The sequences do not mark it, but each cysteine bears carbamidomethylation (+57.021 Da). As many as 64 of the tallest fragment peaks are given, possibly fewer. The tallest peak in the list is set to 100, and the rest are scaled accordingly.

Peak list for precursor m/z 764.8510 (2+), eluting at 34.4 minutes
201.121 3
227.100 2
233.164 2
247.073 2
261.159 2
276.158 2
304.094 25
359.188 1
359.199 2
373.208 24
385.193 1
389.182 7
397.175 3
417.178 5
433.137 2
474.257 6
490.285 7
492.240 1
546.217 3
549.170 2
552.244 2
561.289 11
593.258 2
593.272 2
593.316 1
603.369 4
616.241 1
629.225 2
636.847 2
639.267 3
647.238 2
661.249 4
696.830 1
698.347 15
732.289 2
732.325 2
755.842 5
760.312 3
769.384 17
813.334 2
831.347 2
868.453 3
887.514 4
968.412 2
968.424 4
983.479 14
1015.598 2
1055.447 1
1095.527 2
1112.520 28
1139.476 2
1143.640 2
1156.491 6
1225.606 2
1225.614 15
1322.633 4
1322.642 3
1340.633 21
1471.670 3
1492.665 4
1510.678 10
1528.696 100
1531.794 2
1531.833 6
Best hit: GMDIEDVAHSTPEK [99%]
Modifications: none; Theoretical neutral mass: 1527.6875 Da; Cleavages seen: 12 of 13; From protein: Succinate--CoA ligase [ADP-forming] subunit beta (sucC, B8GYZ1); Residues: 140-153; Stretches of unproven order: E13-K14
Assignments: 276.16 y2+ | 373.21 y3+ | 474.26 y4+ | 561.29 y5+ | 698.35 y6+ | 769.38 y7+ | 385.19 y7++ | 868.45 y8+ | 983.48 y9+ | 492.24 y9++ | 1112.52 y10+ | 1225.61 y11+ | 1340.63 y12+ | 1471.67 y13+ | 304.09 b3+ | 417.18 b4+ | 546.22 b5+ | 661.25 b6+ | 760.31 b7+ | 831.35 b8+ | 968.41 b9+ | 1055.45 b10+ | 1156.49 b11+ | 1322.63 y12-H2O+ | 813.33 b8-H2O+ | 389.18 a4+ | 732.33 a7+ | 755.84 p-H2O++ | 1528.70 p+ | 227.10 internal-PE | 247.07 internal-MD

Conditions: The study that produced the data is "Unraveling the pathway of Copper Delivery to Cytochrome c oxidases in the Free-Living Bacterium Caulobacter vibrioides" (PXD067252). The material is from Caulobacter vibrioides NA1000. Conditions of this sample: strain: NA1000; material: whole cells. Proteins were cut into peptides with trypsin. MS/MS acquired on timsTOF Pro.